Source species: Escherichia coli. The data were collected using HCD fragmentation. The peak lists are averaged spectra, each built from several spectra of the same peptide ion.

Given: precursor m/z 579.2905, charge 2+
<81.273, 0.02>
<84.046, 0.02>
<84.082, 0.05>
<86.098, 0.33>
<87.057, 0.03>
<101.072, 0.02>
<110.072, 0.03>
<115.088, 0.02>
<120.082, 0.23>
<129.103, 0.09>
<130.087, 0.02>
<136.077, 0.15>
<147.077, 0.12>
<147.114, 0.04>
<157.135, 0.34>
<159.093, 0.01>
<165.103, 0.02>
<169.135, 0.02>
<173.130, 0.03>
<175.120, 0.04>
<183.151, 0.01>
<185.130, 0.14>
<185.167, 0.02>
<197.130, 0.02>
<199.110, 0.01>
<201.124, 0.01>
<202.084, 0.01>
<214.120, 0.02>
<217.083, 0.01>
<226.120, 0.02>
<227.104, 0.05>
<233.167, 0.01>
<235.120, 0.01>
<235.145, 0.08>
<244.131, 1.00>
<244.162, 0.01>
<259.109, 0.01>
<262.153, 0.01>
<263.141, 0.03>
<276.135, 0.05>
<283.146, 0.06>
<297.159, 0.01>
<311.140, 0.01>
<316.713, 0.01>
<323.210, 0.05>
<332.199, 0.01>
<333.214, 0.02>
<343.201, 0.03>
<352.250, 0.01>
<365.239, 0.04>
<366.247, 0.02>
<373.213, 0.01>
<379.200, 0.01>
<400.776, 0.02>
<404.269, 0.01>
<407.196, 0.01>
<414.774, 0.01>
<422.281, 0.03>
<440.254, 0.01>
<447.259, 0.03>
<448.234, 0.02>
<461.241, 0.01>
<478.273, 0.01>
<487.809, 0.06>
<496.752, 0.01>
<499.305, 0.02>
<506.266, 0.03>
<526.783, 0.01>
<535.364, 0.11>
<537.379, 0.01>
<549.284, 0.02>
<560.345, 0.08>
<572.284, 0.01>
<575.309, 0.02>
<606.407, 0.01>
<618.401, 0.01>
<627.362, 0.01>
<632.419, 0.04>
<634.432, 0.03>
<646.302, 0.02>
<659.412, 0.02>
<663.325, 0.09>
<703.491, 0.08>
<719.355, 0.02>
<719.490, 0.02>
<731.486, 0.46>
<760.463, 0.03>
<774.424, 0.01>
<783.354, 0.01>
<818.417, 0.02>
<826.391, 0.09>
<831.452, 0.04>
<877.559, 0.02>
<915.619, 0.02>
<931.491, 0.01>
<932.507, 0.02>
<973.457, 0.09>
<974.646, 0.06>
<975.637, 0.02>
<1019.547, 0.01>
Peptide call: ALFYNTWSR
Assignment confidence: 0.99
Modifications: none
Chemical formula: C55H76N14O14
Matched peaks:
- y(1), 175.120
- y(2), 262.153
- y(3), 448.234
- y(4), 549.284
- y(5), 663.325
- y(6), 826.391
- y(7), 973.457
- b(2), 185.130
- b(3), 332.199
- y(5)-17, 646.302
- a(2), 157.135
- internal FY-28, 283.146
- internal FY, 311.140
- imm(L/I), 86.098
- imm(N), 87.057
- imm(F), 120.082
- imm(Y), 136.077
- imm(W), 159.093